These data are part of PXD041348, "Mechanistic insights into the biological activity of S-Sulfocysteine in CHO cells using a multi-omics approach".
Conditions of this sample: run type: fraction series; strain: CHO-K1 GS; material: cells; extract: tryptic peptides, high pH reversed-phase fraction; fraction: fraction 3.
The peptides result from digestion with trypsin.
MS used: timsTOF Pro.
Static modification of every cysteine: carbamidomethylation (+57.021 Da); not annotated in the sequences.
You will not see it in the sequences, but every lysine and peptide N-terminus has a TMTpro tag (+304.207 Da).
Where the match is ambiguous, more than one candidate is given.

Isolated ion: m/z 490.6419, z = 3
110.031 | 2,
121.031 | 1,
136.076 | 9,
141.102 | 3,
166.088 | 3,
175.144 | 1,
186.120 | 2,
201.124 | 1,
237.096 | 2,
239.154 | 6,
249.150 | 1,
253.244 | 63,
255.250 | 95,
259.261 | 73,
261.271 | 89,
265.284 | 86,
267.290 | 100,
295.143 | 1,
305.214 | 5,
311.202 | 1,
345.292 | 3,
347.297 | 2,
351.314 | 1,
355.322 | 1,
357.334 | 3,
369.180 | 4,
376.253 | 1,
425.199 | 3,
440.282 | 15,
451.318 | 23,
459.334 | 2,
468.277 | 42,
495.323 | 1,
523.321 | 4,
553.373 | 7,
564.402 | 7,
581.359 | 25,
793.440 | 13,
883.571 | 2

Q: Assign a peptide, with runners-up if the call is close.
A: {"YLPDIIK": "99%"}

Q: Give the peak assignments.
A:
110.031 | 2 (unassigned),
121.031 | 1 (unassigned),
136.076 | 9 (imm. Y),
141.102 | 3 (unassigned),
166.088 | 3 (unassigned),
175.144 | 1 (unassigned),
186.120 | 2 (unassigned),
201.124 | 1 (unassigned),
237.096 | 2 (unassigned),
239.154 | 6 (unassigned),
249.150 | 1 (unassigned),
253.244 | 63 (unassigned),
255.250 | 95 (unassigned),
259.261 | 73 (unassigned),
261.271 | 89 (unassigned),
265.284 | 86 (unassigned),
267.290 | 100 (unassigned),
295.143 | 1 (unassigned),
305.214 | 5 (whole tag),
311.202 | 1 (unassigned),
345.292 | 3 (unassigned),
347.297 | 2 (unassigned),
351.314 | 1 (unassigned),
355.322 | 1 (unassigned),
357.334 | 3 (unassigned),
369.180 | 4 (unassigned),
376.253 | 1 (unassigned),
425.199 | 3 (unassigned),
440.282 | 15 (a(1)),
451.318 | 23 (y(1)),
459.334 | 2 (unassigned),
468.277 | 42 (b(1)),
495.323 | 1 (unassigned),
523.321 | 4 (unassigned),
553.373 | 7 (unassigned),
564.402 | 7 (y(2)),
581.359 | 25 (b(2)),
793.440 | 13 (b(4)),
883.571 | 2 (unassigned)

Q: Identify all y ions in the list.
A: y1 and y2.

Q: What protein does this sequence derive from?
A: Protein phosphatase 1G (Ppm1g, A0A8C2ME51), residues 74 to 80 (other genes whose proteins hold it: 1).